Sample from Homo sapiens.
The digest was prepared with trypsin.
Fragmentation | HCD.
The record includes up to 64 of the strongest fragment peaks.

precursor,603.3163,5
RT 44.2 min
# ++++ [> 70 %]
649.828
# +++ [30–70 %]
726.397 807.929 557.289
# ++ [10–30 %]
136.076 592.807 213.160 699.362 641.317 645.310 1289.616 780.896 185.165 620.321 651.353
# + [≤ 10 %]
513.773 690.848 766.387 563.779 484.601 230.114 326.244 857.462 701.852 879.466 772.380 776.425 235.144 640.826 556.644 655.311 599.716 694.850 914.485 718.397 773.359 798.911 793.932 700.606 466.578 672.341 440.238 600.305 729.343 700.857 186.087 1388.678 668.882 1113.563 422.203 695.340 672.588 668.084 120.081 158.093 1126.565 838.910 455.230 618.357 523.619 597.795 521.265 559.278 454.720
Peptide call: VIIPVKRGEENTDYVNASFIDGYRQK selected as M+1 [90%]
Matched intensity: 75%
Cleavages seen: 13 of 25
Source protein: Receptor-type tyrosine-protein phosphatase alpha (PTPRA, P18433)
Protein positions: 575-600
Species: Homo sapiens
Observed mass: 3011.545 Da (M+1 peak)
Order taken from the database: V1-I2, P4-N11, G22-K26
Annotated peaks:
| m/z | ion |
|---|---|
| 120.081 | immonium F |
| 136.076 | immonium Y |
| 158.093 | NA-CO internal |
| 185.165 | a2+ |
| 186.087 | NA internal |
| 213.160 | b2+ |
| 326.244 | b3+ |
| 440.238 | y7++ |
| 466.578 | y12+++ |
| 484.601 | b13+++ |
| 513.773 | y8++ |
| 557.289 | y9++ |
| 559.278 | y14+++ |
| 592.807 | y10++ |
| 599.716 | precursor-NH3^5 |
| 618.357 | b11++ |
| 640.826 | y11-H2O++ |
| 641.317 | y11-NH3++ |
| 649.828 | y11++ |
| 651.353 | y5+ |
| 668.882 | b12++ |
| 690.848 | y12-NH3++ |
| 699.362 | y12++ |
| 726.397 | b13++ |
| 766.387 | y6+ |
| 772.380 | y13-NH3++ |
| 780.896 | y13++ |
| 807.929 | b14++ |
| 857.462 | b15++ |
| 879.466 | y7+ |
| 914.485 | b16++ |
| 1113.563 | y9+ |